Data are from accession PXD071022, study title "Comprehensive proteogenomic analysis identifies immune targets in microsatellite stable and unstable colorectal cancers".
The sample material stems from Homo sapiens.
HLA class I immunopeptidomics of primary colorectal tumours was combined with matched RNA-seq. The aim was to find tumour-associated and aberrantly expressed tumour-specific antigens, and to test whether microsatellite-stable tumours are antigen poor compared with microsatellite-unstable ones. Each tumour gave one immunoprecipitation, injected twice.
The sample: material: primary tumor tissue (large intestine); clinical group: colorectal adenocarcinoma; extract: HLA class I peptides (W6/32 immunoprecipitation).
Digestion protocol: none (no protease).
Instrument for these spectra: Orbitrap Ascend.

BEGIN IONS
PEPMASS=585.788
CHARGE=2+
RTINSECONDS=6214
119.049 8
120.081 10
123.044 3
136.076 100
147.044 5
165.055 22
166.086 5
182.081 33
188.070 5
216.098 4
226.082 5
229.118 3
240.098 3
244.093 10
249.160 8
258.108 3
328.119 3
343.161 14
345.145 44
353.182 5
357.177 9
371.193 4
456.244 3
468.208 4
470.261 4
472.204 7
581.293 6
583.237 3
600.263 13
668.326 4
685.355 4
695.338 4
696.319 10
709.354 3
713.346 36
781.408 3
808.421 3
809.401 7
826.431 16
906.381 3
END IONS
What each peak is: {"182.08": "y1 +Y", "345.15": "y2 +Y", "244.09": "b2 +NE", "343.16": "b3 +V", "472.20": "b4 +E", "600.26": "b5 +Q", "713.35": "b6 +L", "826.43": "b7 +L", "226.08": "b2-H2O", "583.24": "b5-NH3", "695.34": "b6-H2O", "696.32": "b6-NH3", "808.42": "b7-H2O", "809.40": "b7-NH3", "216.10": "a2", "685.36": "a6", "229.12": "int. EV", "240.10": "int. EQ-H2O", "258.11": "int. EQ", "353.18": "int. EQL-H2O", "357.18": "int. VEQ", "371.19": "int. EQL", "470.26": "int. VEQL", "136.08": "Imm-Y"}
Peptide: NEVEQLLYY
Conf.: 99%
Modified residues: none; Calculated mass: 1169.5605 Da; Matched intensity: 78%; Backbone bonds with an ion: 7 of 8; Observed mass: 1169.561 Da